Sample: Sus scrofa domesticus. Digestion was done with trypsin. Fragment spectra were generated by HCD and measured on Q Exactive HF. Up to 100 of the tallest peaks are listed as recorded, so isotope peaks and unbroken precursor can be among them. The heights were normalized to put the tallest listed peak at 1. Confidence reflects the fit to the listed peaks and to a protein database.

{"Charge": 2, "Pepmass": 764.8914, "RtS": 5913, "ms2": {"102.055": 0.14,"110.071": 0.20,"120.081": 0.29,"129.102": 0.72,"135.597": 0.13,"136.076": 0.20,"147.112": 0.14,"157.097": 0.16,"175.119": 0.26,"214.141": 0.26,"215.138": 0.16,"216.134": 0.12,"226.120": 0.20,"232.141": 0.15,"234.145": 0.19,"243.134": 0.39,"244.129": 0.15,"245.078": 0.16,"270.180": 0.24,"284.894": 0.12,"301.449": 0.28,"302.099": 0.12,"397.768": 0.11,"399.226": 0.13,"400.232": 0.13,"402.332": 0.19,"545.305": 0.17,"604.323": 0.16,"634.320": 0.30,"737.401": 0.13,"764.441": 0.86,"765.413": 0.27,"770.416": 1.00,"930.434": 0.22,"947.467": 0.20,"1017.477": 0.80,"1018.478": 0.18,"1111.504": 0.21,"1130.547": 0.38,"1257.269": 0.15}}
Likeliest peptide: GVLELSC(cam)PQALEGR [99%]
Mods: carbamidomethylation on C7 | Calculated mass: 1527.7715 Da | Intensity explained: 51% | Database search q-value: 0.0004 | Protein: Integrin, alpha 5 (Fibronectin receptor, alpha polypeptide) (ITGA5, A0A0B8RSQ9) | Location: 522-535 | Neutral mass: 1527.768 Da | Residues whose order the peaks leave open: G1-V2, P8-Q9, A10-E12
Fragment annotation: imm(E) = 102.055, a2 = 129.102, b2 = 157.097, y1 = 175.119, int. LE-CO = 215.138, int. PQ = 226.120, y2 = 232.141, int. LE = 243.134, b3 = 270.180, b4 = 399.226, y5 = 545.305, y7 = 770.416, y8 = 930.434, y9 = 1017.477, y9+i = 1018.478, y10 = 1130.547